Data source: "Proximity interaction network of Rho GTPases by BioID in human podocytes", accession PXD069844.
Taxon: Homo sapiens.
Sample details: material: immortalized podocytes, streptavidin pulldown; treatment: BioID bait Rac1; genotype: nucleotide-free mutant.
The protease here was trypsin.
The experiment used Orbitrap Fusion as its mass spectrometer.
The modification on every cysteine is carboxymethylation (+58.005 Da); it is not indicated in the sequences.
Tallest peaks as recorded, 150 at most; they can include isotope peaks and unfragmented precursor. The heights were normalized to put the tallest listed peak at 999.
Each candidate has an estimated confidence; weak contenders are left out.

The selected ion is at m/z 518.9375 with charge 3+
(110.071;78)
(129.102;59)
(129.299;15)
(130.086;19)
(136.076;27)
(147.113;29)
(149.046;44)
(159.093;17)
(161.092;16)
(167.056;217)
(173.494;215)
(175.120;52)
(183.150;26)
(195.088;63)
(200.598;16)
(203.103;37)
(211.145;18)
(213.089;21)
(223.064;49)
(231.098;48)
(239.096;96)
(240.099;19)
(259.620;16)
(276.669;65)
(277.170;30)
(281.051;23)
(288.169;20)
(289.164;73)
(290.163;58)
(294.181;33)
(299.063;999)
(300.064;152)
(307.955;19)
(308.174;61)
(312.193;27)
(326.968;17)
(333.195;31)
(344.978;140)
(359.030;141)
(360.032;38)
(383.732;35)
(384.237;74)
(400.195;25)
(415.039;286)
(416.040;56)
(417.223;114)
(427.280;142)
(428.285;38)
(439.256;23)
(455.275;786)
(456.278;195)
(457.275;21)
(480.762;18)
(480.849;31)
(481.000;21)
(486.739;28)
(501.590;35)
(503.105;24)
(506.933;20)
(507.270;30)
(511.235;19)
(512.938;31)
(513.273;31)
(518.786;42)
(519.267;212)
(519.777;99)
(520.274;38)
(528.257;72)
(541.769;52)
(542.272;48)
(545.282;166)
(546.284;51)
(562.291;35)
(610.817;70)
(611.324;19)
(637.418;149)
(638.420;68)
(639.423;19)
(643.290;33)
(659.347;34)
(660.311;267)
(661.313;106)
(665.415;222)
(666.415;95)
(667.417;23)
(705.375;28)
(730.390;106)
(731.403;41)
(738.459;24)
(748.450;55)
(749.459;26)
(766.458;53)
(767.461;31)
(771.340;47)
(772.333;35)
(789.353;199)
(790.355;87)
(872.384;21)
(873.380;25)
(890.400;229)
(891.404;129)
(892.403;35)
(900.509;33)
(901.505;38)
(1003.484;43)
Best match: RGLGAPLTEDQQNR (confidence 99%)
Mods: none; Molecular formula: C63H107N23O23; Error: -0.2 ppm; Bonds covered: 10 of 13; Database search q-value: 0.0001; Species: Homo sapiens; Observed mass: 1553.791 Da; Stretches of unproven order: R1-G4
What each peak is: 175.12 y1, 183.15 int(PL-28), 203.10 int(TE-28), 211.15 int(PL), 213.09 int(TE-18), 231.10 int(TE), 276.67 b6(2+), 277.17 b6(2+) iso1, 289.16 y2, 294.18 int(PLT-18), 312.19 int(PLT), 383.73 b8(2+), 384.24 b4, 400.20 y3-17, 417.22 y3, 427.28 a5, 428.29 a5 iso1, 455.28 b5, 456.28 b5 iso1, 512.94 parent-18(3+), 513.27 parent-18(3+) iso1, 528.26 y4-17, 541.77 y9-18(2+), 542.27 y9-18(2+) iso1, 545.28 y4, 546.28 y4 iso1, 637.42 a7, 638.42 a7 iso1, 639.42 a7 iso2, 643.29 y5-17, 660.31 y5, 661.31 y5 iso1, 665.42 b7, 666.42 b7 iso1, 667.42 b7 iso2, 748.45 b8-18, 749.46 b8-18 iso1, 766.46 b8, 767.46 b8 iso1, 771.34 y6-18, 772.33 y6-17, 789.35 y6, 790.36 y6 iso1, 872.38 y7-18, 873.38 y7-17, 890.40 y7, 891.40 y7 iso1, 892.40 y7 iso2, 1003.48 y8